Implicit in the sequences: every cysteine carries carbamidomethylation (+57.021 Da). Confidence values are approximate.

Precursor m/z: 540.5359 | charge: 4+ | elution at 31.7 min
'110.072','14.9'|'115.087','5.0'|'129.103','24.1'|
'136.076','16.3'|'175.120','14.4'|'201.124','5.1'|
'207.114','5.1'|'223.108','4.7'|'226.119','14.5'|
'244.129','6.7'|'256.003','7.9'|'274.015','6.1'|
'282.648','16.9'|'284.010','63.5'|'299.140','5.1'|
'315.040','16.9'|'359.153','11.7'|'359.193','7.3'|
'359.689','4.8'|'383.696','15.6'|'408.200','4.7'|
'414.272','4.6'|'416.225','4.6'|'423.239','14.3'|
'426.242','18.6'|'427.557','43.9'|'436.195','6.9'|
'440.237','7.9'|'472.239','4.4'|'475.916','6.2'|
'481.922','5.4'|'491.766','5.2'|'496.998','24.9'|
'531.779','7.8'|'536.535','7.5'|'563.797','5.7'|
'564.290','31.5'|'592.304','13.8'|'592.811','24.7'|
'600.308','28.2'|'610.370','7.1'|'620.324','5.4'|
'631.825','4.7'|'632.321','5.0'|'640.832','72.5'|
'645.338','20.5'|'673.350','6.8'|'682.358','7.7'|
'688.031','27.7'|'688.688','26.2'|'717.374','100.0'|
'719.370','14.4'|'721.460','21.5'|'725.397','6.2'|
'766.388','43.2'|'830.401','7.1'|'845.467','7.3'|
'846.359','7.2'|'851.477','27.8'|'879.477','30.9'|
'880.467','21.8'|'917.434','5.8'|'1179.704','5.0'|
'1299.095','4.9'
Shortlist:
- PQTRPEGIPGSGHKPNSMLR 0.99
PTMs: none
Chemical formula: C91H151N31O28S
Calculated monoisotopic mass: 2158.1066 Da
Precursor error: +3.7 ppm
Matched intensity: 53%
Bond coverage: 11 of 19
Taxon: Homo sapiens
Observed mass: 2158.114 Da
Stretches of unproven order: T3-G7, S11-G12, N16-L19
Ion assignments: 717.374: y6+; 640.832: y12++; 427.557: y12+++; 766.388: b7+; 564.290: internal-PGSGHK; 879.477: b8+; 851.477: a8+; 688.031: y19+++; 645.338: y18+++; 383.696: b7++; 110.072: Imm-H; 226.119: b2+; 175.120: y1+; 423.239: y7++; 592.304: y11++; 440.237: b8++; 359.193: y6++; 845.467: y7+; 436.195: internal-PGSGH; 563.797: y10++; 620.324: y5+; 491.766: y8++; 632.321: y12-NH3++; 631.825: y12-H2O++

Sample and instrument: The sample derives from Homo sapiens. The fragments were produced by HCD.